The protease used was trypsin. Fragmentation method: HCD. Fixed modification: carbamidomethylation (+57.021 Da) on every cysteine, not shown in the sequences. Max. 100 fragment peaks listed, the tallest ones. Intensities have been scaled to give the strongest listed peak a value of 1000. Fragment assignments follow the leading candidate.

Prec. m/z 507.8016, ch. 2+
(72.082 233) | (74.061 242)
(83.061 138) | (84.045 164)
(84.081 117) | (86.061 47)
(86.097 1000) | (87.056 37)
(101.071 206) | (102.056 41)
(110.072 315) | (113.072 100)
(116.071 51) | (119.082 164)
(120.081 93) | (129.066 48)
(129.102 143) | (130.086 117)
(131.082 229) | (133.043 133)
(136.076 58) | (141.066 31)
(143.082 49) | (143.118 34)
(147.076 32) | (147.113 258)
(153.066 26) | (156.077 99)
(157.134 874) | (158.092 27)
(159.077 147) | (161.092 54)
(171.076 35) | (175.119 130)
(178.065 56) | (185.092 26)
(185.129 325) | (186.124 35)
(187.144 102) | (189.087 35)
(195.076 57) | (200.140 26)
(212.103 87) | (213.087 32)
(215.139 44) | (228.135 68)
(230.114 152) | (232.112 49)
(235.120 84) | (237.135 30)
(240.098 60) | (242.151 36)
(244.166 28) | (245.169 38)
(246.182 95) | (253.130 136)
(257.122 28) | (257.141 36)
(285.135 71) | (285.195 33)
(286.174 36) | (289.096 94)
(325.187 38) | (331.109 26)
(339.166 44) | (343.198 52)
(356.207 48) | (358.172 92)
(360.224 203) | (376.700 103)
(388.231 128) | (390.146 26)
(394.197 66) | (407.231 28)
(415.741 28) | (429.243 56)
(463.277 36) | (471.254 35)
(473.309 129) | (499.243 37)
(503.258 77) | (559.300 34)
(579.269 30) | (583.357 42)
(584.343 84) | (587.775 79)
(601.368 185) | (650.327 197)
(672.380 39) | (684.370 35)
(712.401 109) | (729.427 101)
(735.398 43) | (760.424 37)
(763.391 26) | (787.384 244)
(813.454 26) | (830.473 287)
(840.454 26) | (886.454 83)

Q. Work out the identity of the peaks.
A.
- 147.113: y1
- 246.182: y2
- 360.224: y3
- 473.309: y4
- 601.368: y5
- 729.427: y6
- 830.473: y7
- 415.741: y7(2+)
- 185.129: b2
- 286.174: b3
- 129.102: y1-H2O
- 130.086: y1-NH3
- 343.198: y3-NH3
- 584.343: y5-NH3
- 712.401: y6-NH3
- 813.454: y7-NH3
- 407.231: y7-NH3(2+)
- 463.277: y8-H2O(2+)
- 157.134: a2
- 187.144: int LT-CO
- 200.140: int IN-CO
- 212.103: int TQ-H2O
- 215.139: int LT
- 228.135: int IN
- 230.114: int TQ
- 242.151: int QI
- 358.172: int TQQ
- 471.254: int LTQQ
- 72.082: immonium V
- 74.061: immonium T
- 84.045: immonium Q-NH3
- 84.081: immonium K-NH3
- 86.097: immonium L/I
- 87.056: immonium N
- 101.071: immonium Q

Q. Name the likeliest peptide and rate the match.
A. {"ALTQQINVK": 0.99}

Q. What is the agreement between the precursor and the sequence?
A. Calculated m/z 507.8007 implies an error of +1.7 ppm.